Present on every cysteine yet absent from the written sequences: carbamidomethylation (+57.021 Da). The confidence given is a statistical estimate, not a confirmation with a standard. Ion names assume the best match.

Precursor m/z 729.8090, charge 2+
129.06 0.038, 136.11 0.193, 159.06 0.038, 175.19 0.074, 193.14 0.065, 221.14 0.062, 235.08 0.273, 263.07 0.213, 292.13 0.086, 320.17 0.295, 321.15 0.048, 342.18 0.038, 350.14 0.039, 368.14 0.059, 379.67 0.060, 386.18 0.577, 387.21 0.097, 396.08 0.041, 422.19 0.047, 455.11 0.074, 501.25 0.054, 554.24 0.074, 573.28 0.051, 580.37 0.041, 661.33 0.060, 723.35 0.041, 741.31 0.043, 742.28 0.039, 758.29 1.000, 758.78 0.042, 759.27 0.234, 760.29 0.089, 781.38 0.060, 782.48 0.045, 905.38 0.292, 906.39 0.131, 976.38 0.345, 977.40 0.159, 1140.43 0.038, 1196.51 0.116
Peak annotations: 175.19: y1; 386.18: y4; 501.25: y5; 661.33: y6; 758.29: y7; 379.67: y7^2; 905.38: y8; 976.38: y9; 1196.51: y11; 263.07: b2; 320.17: b3; 554.24: b5; 368.14: y4-18; 741.31: y7-17; 235.08: a2; 292.13: a3; 455.11: a4; 136.11: Y immonium; 387.21: y4 iso1; 906.39: y8 iso1; 977.40: y9 iso1
Best candidate: DFGYAFPCDGPGR
Assignment confidence: confident, 99%
Next best: nothing close
Modified residues: only the fixed ones | Calculated mass: 1457.6034 Da | Matched intensity: 80% | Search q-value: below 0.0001 | Protein: Photosystem I P700 chlorophyll a apoprotein A2 (psaB, Q10VT8) | Residues: 556-568 | Taxon: Trichodesmium erythraeum | Order taken from the database: D1-F2, G10-G12

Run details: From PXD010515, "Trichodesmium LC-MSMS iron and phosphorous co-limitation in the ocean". Organism(s): Trichodesmium erythraeum IMS101. Sample conditions: strain: IMS101. Proteins were digested with trypsin. The measurements were made on Orbitrap Fusion. The fragment scans are low resolution (about ±0.5 m/z).